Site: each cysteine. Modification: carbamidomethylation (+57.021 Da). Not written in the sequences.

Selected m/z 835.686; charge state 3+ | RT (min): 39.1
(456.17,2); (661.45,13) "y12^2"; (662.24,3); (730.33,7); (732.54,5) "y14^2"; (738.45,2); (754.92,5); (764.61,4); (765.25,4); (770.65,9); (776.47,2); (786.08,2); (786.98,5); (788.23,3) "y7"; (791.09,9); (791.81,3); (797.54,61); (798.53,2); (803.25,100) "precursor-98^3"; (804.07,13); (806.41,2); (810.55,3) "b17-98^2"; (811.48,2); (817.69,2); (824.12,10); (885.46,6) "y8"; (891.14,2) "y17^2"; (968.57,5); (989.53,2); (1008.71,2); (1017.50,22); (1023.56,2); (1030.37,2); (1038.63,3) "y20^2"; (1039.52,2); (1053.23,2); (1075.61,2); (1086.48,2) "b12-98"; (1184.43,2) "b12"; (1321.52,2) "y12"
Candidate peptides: {"KEGDGS[+79.9663]ATTDAAPATS[+79.9663]PKAEEPSK": 0.60, "KEGDGSAT[+79.9663]TDAAPATS[+79.9663]PKAEEPSK": 0.10, "KEGDGSATT[+79.9663]DAAPATS[+79.9663]PKAEEPSK": 0.05, "KEGDGS[+79.9663]ATTDAAPAT[+79.9663]SPKAEEPSK": 0.05}
Same sequence; the site is what is uncertain.
Source protein: Neuromodulin (Gap43, P06837); Observed mass: 2504.036 Da

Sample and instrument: The sample is from Mus musculus. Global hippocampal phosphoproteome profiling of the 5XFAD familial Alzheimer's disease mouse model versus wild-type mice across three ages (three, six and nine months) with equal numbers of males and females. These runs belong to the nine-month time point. Sample details: material: hippocampus; time: 9 months of age; extract: TiO2-enriched phosphopeptides. Peptides were produced with trypsin as the protease. The mass spectrometer used was LTQ Orbitrap Elite, with CID as the fragmentation method. Low-resolution MS/MS; allow 0.5 m/z on fragment masses.